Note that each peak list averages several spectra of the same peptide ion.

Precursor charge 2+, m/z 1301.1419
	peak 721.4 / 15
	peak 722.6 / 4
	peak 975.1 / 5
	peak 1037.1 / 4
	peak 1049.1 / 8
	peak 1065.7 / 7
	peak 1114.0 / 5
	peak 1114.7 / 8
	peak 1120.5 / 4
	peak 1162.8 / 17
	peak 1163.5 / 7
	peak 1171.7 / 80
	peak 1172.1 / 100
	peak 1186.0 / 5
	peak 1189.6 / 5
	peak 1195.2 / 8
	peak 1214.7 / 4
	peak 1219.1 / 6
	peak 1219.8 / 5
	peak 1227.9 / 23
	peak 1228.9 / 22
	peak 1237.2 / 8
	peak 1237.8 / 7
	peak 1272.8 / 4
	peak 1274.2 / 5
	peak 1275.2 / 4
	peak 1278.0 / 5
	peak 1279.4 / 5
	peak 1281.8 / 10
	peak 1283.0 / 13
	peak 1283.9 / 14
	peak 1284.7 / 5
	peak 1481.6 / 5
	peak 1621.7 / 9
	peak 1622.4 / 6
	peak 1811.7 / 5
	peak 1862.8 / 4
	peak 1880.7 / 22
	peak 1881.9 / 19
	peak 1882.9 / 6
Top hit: LVSGVQHPGSAGVYETTQHFMDIK
Certainty: 90%
Alternatives: nothing close
Bonds covered: 6 of 23 | Source protein: Protein ERGIC-53 (Lman1, Q62902) | Organism: Rattus norvegicus | Residues whose order the peaks leave open: L1-V2, S3-H7, P8-V13, Y14-E15, T16-Q18, F20-K24
Annotation: 1120.5 -> y9; 1880.7 -> y17; 1195.2 -> y22^2; 721.4 -> b7; 1189.6 -> b13; 1481.6 -> b15; 1811.7 -> b18; 975.1 -> b19^2; 1621.7 -> y14-18; 1862.8 -> y17-18; 1171.7 -> b22^2 or b13-18; 722.6 -> b7 13C

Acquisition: Taxonomy: Rattus norvegicus. Precursors were fragmented using CID. The fragment scans are low resolution (about ±0.5 m/z).